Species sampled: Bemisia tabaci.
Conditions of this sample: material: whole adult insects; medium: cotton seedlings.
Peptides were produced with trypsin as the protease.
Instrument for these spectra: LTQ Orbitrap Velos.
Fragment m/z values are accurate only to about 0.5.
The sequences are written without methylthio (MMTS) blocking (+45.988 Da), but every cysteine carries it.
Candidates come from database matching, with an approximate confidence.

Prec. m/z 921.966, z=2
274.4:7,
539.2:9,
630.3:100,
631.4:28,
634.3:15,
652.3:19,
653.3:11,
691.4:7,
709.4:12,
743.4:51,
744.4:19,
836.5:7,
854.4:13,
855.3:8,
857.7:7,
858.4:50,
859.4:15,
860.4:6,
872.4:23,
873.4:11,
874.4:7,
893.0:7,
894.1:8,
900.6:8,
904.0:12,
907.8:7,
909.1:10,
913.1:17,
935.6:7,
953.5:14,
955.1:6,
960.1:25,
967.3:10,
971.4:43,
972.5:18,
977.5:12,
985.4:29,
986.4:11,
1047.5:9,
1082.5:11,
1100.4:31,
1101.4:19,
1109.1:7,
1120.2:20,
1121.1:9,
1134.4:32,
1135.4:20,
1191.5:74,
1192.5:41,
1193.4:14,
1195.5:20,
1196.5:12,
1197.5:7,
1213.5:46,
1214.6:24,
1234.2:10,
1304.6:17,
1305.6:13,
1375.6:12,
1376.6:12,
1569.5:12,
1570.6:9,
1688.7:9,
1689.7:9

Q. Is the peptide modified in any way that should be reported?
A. No.

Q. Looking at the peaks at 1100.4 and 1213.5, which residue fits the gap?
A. That is a gap of 113.1, so it matches leucine or isoleucine (L/I) (residue mass 113.1).

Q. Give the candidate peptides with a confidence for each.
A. GPPSEALGYLDLPSGDVR
How sure: almost certain, 99%

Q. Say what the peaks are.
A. y2 = 274.4; b6 = 539.2; y6 = 630.3; y6 13C = 631.4; b7-H2O = 634.3; b7 = 652.3; b8-H2O = 691.4; b8 = 709.4; y7 = 743.4; y7 13C = 744.4; b9-H2O = 854.4; b9-H2O 13C = 855.3; y8 = 858.4; y8 13C = 859.4; b9 = 872.4; b9 13C = 873.4; precursor-H2O++ = 913.1; y9-H2O = 953.5; b10-H2O = 967.3; y9 = 971.4; y9 13C = 972.5; b10 = 985.4; b10 13C = 986.4; b11-H2O = 1082.5; b11 = 1100.4; b11 13C = 1101.4; y10 = 1134.4; y10 13C = 1135.4; y11 = 1191.5; y11 13C = 1192.5; b12-H2O = 1195.5; b12-H2O 13C = 1196.5; b12 = 1213.5; b12 13C = 1214.6; y12 = 1304.6; y12 13C = 1305.6; y13 = 1375.6; y13 13C = 1376.6; b16 = 1569.5; b16 13C = 1570.6; y16 = 1688.7; y16 13C = 1689.7

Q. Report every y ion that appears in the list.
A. y2, y6, y7, y8, y9, y10, y11, y12, y13 and y16.

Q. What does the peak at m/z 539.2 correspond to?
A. The m/z 539.2 peak is b6, meaning the first 6 residues (GPPSEA), charge 1+.